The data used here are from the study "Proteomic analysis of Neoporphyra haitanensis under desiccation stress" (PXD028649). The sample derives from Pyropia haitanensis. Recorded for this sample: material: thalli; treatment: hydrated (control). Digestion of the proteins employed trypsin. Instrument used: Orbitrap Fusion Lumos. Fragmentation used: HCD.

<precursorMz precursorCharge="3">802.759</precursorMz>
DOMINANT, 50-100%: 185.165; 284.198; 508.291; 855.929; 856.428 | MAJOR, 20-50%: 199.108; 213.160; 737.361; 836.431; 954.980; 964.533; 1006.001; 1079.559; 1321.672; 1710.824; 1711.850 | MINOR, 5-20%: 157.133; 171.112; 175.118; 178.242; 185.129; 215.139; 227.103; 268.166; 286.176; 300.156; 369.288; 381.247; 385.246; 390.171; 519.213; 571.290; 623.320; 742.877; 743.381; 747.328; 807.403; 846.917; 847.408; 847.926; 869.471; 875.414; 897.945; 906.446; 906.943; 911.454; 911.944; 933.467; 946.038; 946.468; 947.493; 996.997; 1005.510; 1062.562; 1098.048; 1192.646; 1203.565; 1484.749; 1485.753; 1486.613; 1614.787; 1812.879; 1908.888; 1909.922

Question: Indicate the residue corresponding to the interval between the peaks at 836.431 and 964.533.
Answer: Difference 128.102, in line with lysine (K) (residue mass 128.095).

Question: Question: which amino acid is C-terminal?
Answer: Arginine (R)

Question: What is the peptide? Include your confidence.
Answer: {"LVALTPTPEYELDKVNN(+0.98)GLYR": "99%"}

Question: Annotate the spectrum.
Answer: y(1) at 175.118, y(4) at 508.291, y(5) at 623.320, y(6) at 737.361, y(7) at 836.431, y(8) at 964.533, y(9) at 1079.559, y(10) at 1192.646, y(11) at 1321.672, y(12) at 1484.749, y(12)^2+ at 742.877, y(13)^2+ at 807.403, y(14) at 1710.824, y(14)^2+ at 855.929, y(15)^2+ at 906.446, y(16)^2+ at 954.980, y(17)^2+ at 1005.510, b(2) at 213.160, b(3) at 284.198, y(8)-NH3 at 947.493, y(14)-H2O^2+ at 846.917, y(14)-NH3^2+ at 847.408, y(15)-NH3^2+ at 897.945, y(16)-NH3^2+ at 946.468, y(17)-NH3^2+ at 996.997, a(2) at 185.165, internal AL-CO at 157.133, internal VA at 171.112, internal AL at 185.129, internal TP at 199.108, internal LT at 215.139, internal PE at 227.103, internal ALT-H2O at 268.166, internal ALT at 286.176, internal TPT at 300.156, internal VALT at 385.246, internal PEY at 390.171, internal PEYE at 519.213, internal PEYELD at 747.328, y(12)^2+ M+1 at 743.381, y(14)^2+ M+1 at 856.428, y(15)^2+ M+1 at 906.943, y(12) M+1 at 1485.753

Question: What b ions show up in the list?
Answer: b2 and b3.

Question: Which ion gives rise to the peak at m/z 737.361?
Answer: Ion y(6) is the peak at m/z 737.361: the last 6 residues (NNGLYR), charge 1+.